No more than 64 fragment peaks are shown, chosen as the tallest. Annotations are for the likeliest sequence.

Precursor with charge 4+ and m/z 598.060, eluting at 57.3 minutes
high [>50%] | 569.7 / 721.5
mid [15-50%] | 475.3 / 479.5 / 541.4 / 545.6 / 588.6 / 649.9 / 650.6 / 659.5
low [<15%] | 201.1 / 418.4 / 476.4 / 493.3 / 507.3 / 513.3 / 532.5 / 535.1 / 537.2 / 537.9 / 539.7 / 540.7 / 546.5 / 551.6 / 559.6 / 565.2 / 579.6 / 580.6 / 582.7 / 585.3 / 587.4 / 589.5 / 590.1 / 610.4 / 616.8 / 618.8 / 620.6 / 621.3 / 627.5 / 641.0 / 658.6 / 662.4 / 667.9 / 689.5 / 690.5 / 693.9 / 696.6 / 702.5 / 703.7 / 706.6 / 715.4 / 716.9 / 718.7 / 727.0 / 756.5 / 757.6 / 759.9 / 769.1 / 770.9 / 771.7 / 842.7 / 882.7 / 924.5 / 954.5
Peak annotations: 721.5 is y18^3+, 649.9 is y11^2+, 545.6 is b14^3+, 588.6 is b15^3+, 659.5 is y16^3+, 479.5 is y12^3+, 756.5 is y6, 565.2 is y9^2+, 689.5 is b6-17, 627.5 is y5, 718.7 is y12^2+, 757.6 is y6 isotope, 769.1 is y13^2+, 690.5 is b6-17 isotope, 842.7 is y14^2+
Shortlist:
1. DLGEKYFTHLGRTDEPLLER (prob. 0.99)
Elemental formula: C106H165N29O34; Monoisotopic mass: 2388.2074 Da; Share of listed intensity explained: 44%; Precursor neutral mass: 2388.211 Da

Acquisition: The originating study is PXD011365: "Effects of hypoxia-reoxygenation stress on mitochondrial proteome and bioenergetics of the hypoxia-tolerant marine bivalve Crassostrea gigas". The sample analysed here came from Magallana gigas. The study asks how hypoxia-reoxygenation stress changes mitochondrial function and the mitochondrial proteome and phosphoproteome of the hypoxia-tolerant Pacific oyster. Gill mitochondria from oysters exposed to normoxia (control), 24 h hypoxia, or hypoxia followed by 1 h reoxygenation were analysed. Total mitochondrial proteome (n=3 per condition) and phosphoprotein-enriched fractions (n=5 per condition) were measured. Experimental condition: material: gill mitochondria. The protease used was trypsin. Ion dissociation was performed by CID. Fragment tolerance: 0.5 m/z.